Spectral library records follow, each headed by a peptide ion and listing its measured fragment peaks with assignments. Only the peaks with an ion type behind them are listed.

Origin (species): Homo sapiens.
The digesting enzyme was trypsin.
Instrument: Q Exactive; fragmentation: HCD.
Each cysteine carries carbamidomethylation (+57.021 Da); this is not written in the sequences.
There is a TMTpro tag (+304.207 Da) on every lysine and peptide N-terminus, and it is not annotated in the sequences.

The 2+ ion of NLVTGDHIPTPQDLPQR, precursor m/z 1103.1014
110.072=6 <H immonium>;
175.119=18 <y1>;
226.119=10 <internal-PQ>;
305.214=6 <intact tag>;
341.146=10 <internal-PQD>;
366.177=3 <internal-DHI>;
383.204=18 <y3-NH3>;
391.262=5 <a1>;
400.230=20 <y3>;
411.162=3 <internal-TGDH>;
419.257=42 <b1>;
454.230=5 <internal-PQDL>;
496.288=6 <y4-NH3>;
504.346=15 <a2>;
513.314=100 <y4>;
532.341=33 <b2>;
539.246=5 <internal-PTPQD>;
603.415=6 <a3>;
628.342=4 <y5>;
631.410=26 <b3>;
652.329=6 <internal-PTPQDL>;
732.457=9 <b4>;
789.479=3 <b5>;
836.428=3 <y7-NH3>;
853.452=16 <y7>;
904.505=32 <b6>;
1007.529=6 <b16-NH3 2+>;
1013.570=14 <a7>;
1024.543=3 <b7-NH3>;
1033.538=3 <y9-H2O>;
1034.529=6 <y9-NH3>;
1041.564=38 <b7>;
1051.553=59 <y9>;
1126.654=7 <a8>;
1154.649=12 <b8>;
1164.636=9 <y10>;
1284.675=3 <y11-NH3>;
1301.696=42 <y11>;
1473.744=5 <y13>;
1574.790=9 <y14>;
1673.866=3 <y15>;
1674.865=5 <b13-H2O>;
1692.888=3 <b13>;
1786.936=2 <y16>;
1787.965=3 <b14-H2O>
Confidence in the match: 99%